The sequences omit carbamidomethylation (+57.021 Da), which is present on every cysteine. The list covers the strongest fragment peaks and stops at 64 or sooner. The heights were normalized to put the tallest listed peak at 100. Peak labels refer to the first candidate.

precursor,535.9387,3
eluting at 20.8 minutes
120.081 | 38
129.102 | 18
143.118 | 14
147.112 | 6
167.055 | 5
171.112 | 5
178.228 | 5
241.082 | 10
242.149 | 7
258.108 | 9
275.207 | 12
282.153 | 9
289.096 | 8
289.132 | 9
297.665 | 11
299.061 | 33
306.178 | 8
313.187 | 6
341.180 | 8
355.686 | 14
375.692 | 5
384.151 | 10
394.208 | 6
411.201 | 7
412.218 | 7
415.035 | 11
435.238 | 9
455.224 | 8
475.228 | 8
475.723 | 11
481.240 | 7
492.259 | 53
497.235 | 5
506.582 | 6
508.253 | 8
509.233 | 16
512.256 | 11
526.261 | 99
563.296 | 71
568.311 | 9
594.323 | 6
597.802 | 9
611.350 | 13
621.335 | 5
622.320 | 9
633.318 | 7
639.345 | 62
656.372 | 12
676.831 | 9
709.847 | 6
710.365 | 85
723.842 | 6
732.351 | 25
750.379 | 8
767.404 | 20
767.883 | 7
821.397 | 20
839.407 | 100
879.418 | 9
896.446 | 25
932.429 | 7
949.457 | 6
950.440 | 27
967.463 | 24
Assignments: y1 at 147.11, y2 at 275.21, y3 at 435.24, y4 at 492.26, y5 at 563.30, y5 2+ at 282.15, y6 at 710.37, y6 2+ at 355.69, y7 at 839.41, y8 at 967.46, y10 2+ at 597.80, y11 2+ at 633.32, y12 2+ at 676.83, y14 2+ at 767.88, y14 3+ at 512.26, b2 at 171.11, b4 at 341.18, b5 at 412.22, b6 at 526.26, b7 at 639.35, b8 at 767.40, b9 at 896.45, y1-H2O at 129.10, y4-NH3 at 475.23, y7-H2O at 821.40, y7-H2O 2+ at 411.20, y8-H2O at 949.46, y8-NH3 at 950.44, y8-NH3 2+ at 475.72, b5-H2O at 394.21, b6-H2O at 508.25, b6-NH3 at 509.23, b7-H2O at 621.34, b7-NH3 at 622.32, b8-NH3 at 750.38, b9-NH3 at 879.42, a2 at 143.12, a4 at 313.19, a7 at 611.35, IQ internal at 242.15, QE internal at 258.11, AGC internal at 289.10, CK internal at 289.13, Imm-F at 120.08
Best match: AVT(-18.01)SANIQEFAGCKK
Est. probability: 80%
Could also be: AVTS(-18.01)ANIQEFAGCKK, probability 10%
The peaks do not settle the modification site.
Protein: Receptor tyrosine-protein kinase erbB-2 (ERBB2, P04626); Residues: 355-369; Organism: Homo sapiens

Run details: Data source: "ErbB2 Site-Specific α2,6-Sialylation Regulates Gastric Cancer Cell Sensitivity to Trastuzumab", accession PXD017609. The sample was prepared from Homo sapiens. Experimental condition: material: ErbB2 immunoprecipitate, gel band. The protease used was trypsin. Tandem mass spectra were obtained on Orbitrap Fusion by means of HCD fragmentation.